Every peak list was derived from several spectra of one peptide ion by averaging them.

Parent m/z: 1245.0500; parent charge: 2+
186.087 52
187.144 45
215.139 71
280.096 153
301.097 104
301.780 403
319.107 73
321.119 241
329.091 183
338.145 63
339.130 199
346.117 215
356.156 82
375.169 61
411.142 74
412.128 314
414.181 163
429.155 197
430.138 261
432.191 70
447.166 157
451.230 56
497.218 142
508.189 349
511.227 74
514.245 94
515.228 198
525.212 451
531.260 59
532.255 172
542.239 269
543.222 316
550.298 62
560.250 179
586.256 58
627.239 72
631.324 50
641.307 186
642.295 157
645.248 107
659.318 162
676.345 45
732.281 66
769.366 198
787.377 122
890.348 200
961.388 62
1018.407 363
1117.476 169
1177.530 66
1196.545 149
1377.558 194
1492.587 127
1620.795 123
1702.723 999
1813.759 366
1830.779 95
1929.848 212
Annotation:
y2 280.096
y4 508.189
y5 645.248
y6 732.281
y8 890.348
y9 961.388
y10 1018.407
y11 1117.476
y13 1377.558
y14 1492.587
y16 1702.723
y17 1830.779
y18 1929.848
b2 186.087
b3 346.117
b4 447.166
b5 560.250
b6 659.318
b7 787.377
y5-H2O 627.239
y17-NH3 1813.759
b3-NH3 329.091
b4-H2O 429.155
b4-NH3 430.138
b5-H2O 542.239
b5-NH3 543.222
b6-H2O 641.307
b6-NH3 642.295
b7-H2O 769.366
a5 532.255
a6 631.324
int. TI-CO 187.144
int. TI 215.139
int. GC(cam)T-H2O 301.097
int. GC(cam)T 319.107
int. C(cam)TI 375.169
int. GC(cam)TI 432.191
int. PLDME 586.256
Peptide call: QGC(cam)TIVQPLDMEVGAGTSHPMTC(cam)
Posterior probability: 99%
Theoretical neutral mass: 2488.0855 Da
Bonds covered: 16 of 22
Source protein: Glycine--tRNA ligase alpha subunit (glyQ, P00960)
Residues: 23-45
Organism: Escherichia coli
Order not fixed by the main ion series: Q1-G2, P8-L9, M11-E12, G16-T17, P20-M21, T22-C23

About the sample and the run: Source species: Escherichia coli. The experiment used HCD for fragmentation.